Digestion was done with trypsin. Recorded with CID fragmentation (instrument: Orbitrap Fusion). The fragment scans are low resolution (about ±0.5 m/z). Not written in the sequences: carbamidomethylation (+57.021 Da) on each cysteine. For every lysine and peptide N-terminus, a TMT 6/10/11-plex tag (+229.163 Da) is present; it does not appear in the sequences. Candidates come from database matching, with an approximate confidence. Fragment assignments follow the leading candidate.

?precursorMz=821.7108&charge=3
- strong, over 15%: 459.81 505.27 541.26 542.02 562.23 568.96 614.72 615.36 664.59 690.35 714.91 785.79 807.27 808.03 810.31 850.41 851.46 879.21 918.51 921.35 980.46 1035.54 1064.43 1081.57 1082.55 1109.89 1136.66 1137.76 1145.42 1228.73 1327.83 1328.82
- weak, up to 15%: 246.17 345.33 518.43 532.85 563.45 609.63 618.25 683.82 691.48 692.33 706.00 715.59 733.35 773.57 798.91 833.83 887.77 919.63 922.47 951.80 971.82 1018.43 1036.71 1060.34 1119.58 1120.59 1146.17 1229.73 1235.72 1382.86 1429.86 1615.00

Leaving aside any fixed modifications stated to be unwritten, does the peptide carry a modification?
No modification to report.

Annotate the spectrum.
y_2 +AR at 246.17 | y_3 +V at 345.33 | y_4 +C at 505.27 | y_5 +G at 562.23 | y_6 +Q at 690.35 | y_7 +C at 850.41 | y_8 +A at 921.35 | y_9 +N at 1035.54 | y_9 2+ at 518.43 | y_10 +T at 1136.66 | y_10 2+ at 568.96 | y_11 +V at 1235.72 | y_11 2+ at 618.25 | y_12 +F at 1382.86 | y_13 2+ +Y at 773.57 | b_4 at 733.35 | b_6 +NA at 918.51 | b_6 2+ at 459.81 | b_7 +Y at 1081.57 | b_8 +F at 1228.73 | b_9 +V at 1327.83 | b_9 2+ at 664.59 | b_10 2+ +T at 714.91 | b_12 2+ +NA at 807.27 | b_13 2+ +C at 887.77 | b_14 2+ +Q at 951.80 | b_17 2+ +GCV at 1109.89 | b_18 2+ +A at 1145.42 | y_9-NH3 at 1018.43 | y_10-NH3 at 1119.58 | b_7-NH3 at 1064.43 | b_10-H2O 2+ at 706.00 | b_16 2+ or y_18 2+ at 1060.34 | y_6 isotope at 691.48 | y_7 isotope at 851.46 | b_6 isotope at 919.63 | y_8 isotope at 922.47 | y_9 isotope at 1036.71 | b_7 isotope at 1082.55 | y_10 isotope at 1137.76 | b_8 isotope at 1229.73 | b_9 isotope at 1328.82

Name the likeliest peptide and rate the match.
NCTQNAYFVTNACQGCVAR
Confidence: firm
Other possibilities: nothing close

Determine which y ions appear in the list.
y2, y3, y4, y5, y6, y7, y8, y9, y10, y11, y12 and y13.